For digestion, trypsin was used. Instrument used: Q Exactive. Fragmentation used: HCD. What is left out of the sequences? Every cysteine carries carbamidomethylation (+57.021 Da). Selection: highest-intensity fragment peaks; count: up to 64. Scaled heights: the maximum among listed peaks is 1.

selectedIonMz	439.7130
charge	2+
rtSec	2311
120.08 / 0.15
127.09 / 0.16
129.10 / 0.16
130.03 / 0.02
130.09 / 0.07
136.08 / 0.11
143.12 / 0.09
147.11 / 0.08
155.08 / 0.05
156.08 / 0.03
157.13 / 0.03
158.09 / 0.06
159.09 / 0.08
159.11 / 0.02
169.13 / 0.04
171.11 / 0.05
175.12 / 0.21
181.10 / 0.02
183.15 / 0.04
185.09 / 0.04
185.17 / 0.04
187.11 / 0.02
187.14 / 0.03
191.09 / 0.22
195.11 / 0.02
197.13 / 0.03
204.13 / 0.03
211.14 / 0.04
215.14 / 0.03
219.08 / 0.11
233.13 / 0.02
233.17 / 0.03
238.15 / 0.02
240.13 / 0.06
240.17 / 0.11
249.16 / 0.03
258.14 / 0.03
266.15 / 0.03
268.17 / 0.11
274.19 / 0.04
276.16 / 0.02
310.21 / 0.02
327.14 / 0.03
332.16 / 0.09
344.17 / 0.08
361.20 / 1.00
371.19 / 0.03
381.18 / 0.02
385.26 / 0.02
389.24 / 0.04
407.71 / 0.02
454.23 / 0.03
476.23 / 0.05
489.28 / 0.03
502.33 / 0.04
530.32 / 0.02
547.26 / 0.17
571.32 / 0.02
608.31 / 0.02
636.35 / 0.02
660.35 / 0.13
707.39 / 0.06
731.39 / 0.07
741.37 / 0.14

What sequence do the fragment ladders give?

The 2+ precursor ion, m/z 439.7130, has neutral mass 877.411 Da.

y ions in order from the C-terminus, measured from water plus a proton (19.018):
y1 175.12: +156.10 = R
y2 361.20: +186.08 = W
y3 476.23: +115.03 = D
y4 547.26: +71.03 = A
y5 660.35: +113.09 = L/I
y6 731.39: +71.04 = A
Last y ion to whole peptide (MH+): 147.03 = M(+15.99)

b-ion series, N-terminus onward, starting at 1.007 (a proton):
b2 219.08: +218.07 = tentatively A + M(+15.99), or M + S, order unknown
b3 332.16: +113.08 = L/I

With a calculated mass of 877.412 Da, M(+15.99)AIADWR is the matched peptide. The masses do not tell L from I, so that choice is not read from the ladders.

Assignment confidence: secure, 99%
Peak assignments: y1 = 175.12, y2 = 361.20, y3 = 476.23, y4 = 547.26, y5 = 660.35, y6 = 731.39, b2 = 219.08, b3 = 332.16, y1-NH3 = 158.09, y2-NH3 = 344.17, b2-CH4SO = 155.08, b3-CH4SO = 268.17, b5-CH4SO = 454.23, a2 = 191.09, prec-CH4SO++ = 407.71, immonium W = 159.09